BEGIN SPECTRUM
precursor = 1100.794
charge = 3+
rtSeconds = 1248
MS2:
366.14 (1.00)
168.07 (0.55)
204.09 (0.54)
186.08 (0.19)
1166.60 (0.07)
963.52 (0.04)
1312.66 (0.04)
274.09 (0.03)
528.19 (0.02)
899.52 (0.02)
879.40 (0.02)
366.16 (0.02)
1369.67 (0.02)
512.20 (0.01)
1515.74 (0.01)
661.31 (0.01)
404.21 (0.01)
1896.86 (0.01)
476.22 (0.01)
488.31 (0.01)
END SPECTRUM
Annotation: no ion series assigned
Assignment: no confident match

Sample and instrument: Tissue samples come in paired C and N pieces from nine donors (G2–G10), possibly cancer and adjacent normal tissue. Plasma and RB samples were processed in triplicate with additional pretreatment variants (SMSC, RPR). The proteins were cleaved with trypsin. Fragmentation was carried out by HCD.